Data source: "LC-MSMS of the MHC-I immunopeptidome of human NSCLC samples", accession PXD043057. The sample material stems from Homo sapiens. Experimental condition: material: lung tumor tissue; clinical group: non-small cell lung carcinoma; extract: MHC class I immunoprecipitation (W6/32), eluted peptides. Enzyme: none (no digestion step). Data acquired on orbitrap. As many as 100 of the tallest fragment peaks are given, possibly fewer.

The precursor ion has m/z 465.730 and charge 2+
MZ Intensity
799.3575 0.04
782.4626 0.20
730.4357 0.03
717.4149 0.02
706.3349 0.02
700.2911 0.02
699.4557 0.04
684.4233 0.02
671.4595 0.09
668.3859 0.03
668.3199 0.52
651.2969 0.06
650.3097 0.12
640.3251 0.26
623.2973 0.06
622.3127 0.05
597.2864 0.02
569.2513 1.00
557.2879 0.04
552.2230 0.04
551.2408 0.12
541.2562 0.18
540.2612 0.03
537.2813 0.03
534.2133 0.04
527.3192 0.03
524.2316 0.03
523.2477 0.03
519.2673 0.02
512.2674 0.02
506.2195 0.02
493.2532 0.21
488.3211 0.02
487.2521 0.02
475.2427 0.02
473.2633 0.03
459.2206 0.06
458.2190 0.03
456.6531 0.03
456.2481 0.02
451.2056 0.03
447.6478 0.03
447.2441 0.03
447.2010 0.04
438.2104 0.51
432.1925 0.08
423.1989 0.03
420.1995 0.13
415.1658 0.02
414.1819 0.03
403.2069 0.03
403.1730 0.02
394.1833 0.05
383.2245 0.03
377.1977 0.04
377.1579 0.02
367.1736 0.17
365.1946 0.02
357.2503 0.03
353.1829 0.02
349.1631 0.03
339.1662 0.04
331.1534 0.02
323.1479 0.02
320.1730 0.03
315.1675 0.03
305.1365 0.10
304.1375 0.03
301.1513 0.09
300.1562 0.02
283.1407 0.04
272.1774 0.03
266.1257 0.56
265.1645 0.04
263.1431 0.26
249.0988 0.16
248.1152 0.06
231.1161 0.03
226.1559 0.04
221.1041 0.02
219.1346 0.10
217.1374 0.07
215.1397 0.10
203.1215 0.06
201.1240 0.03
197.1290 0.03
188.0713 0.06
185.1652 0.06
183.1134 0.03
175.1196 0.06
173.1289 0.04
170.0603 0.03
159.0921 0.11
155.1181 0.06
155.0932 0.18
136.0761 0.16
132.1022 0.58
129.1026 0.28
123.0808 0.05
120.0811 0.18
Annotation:
132.1022  y1 +I
263.1431  y2 +M
493.2532  y4 +MV
266.1257  b2 +HQ
367.1736  b3 +T
438.2104  b4 +A
569.2513  b5 +M
668.3199  b6 +V
799.3575  b7 +M
475.2427  y4-H2O
248.1152  b2-H2O
249.0988  b2-NH3
349.1631  b3-H2O
420.1995  b4-H2O
551.2408  b5-H2O
552.2230  b5-NH3
650.3097  b6-H2O
651.2969  b6-NH3
541.2562  a5
640.3251  a6
203.1215  internal MV-CO
231.1161  internal MV
283.1407  internal QTA-H2O
301.1513  internal QTA
432.1925  internal QTAM
ID: HQTAMVMI
P(correct): 99%
Formula: C39H67N11O11S2; Calculated monoisotopic mass: 929.4463 Da; Bond coverage: 6 of 7; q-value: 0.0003; Protein match: Cullin-3 (CUL3, Q13618); Position in protein: 112-119; Observed mass: 929.445 Da